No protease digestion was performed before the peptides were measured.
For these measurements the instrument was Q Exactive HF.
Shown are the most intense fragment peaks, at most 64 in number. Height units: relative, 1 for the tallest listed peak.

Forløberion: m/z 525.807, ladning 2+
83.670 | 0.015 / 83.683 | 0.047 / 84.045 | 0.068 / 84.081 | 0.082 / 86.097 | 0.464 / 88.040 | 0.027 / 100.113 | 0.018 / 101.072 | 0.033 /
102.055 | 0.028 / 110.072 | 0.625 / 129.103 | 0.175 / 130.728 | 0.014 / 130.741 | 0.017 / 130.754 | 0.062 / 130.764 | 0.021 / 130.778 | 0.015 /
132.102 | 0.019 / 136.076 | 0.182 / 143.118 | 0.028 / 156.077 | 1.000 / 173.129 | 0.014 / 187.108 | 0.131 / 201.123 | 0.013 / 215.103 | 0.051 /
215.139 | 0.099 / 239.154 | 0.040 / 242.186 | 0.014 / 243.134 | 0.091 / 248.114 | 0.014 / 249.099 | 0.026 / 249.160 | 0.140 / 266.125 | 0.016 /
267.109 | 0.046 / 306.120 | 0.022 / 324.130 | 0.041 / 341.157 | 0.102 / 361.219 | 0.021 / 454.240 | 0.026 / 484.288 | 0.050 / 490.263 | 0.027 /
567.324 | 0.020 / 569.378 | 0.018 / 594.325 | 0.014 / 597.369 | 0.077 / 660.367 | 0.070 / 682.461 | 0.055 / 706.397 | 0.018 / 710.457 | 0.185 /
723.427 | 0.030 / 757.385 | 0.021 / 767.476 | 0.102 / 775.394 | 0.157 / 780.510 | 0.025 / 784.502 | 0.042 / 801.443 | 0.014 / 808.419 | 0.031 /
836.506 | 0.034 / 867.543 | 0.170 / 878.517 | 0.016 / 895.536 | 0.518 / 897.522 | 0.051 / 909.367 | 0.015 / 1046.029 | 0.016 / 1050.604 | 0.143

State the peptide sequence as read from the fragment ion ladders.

From precursor m/z 525.807 and charge 2+, the neutral mass comes to 1049.599 Da.

y ladder as read from the C-terminus, with water plus a proton (19.018) as the base:
y1 156.077: +137.059 = H
y3 341.157: +185.080 = maybe A + N, or G + Q; order not shown
y4 454.240: +113.083 = L/I
y5 567.324: +113.084 = L/I
y6 723.427: +156.103 = R
y7 836.506: +113.079 = L/I
From the last y ion to the intact peptide (MH+): 214.10 = maybe D + V; order not shown

Starting from a proton (1.007), the b series reads from the N-terminus:
b2 215.103: +214.096 = maybe D + V; order not shown
b4 484.288: +269.185 = maybe L/I + R; order not shown
b5 597.369: +113.081 = L/I
b6 710.457: +113.088 = L/I
b7 767.476: +57.019 = G
b8 895.536: +128.060 = Q
Beyond the last b ion, up to the whole peptide (MH+, less water): 137.06 = H

That gives [gap 214.096]LRLLGQH; these steps do not settle the rest. Leu and Ile weigh the same, so both are written L.

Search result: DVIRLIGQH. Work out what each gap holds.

DV accounts for the 214.096 gap (calc. 214.095).
Peptide mass: 1049.598 Da (calculated).

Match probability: 99%
Peak annotations: 84.045 imm Q-NH3; 86.097 imm L/I; 88.040 a1+; 101.072 imm Q; 110.072 imm H; 156.077 y1+; 187.108 a2+; 215.103 b2+; 266.125 y2-H2O+; 267.109 y2-NH3+; 324.130 y3-NH3+; 341.157 y3+; 454.240 y4+; 484.288 b4+; 567.324 y5+; 569.378 a5+; 597.369 b5+; 682.461 a6+; 706.397 y6-NH3+; 710.457 b6+; 723.427 y6+; 767.476 b7+; 836.506 y7+; 867.543 a8+; 878.517 b8-NH3+; 895.536 b8+; 1050.604 p+